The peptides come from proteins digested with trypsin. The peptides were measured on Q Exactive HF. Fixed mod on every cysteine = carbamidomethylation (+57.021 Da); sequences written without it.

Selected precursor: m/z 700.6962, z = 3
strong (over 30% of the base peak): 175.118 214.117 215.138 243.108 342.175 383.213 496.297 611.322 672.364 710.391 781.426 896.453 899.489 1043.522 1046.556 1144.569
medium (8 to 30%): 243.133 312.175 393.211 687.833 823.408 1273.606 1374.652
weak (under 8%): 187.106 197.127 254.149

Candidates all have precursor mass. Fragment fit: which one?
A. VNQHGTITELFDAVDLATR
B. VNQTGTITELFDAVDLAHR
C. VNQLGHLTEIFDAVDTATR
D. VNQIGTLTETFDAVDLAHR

The answer is D, VNQIGTLTETFDAVDLAHR.

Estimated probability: 99%
Annotated peaks:
175.118: y1
312.175: y2
383.213: y3
496.297: y4
611.322: y5
710.391: y6
781.426: y7
896.453: y8
1043.522: y9
1144.569: y10
1273.606: y11
1374.652: y12
687.833: y12^2+
823.408: y15^2+
214.117: b2
342.175: b3
197.127: internal TL-H2O
215.138: internal TL
243.108: internal NQ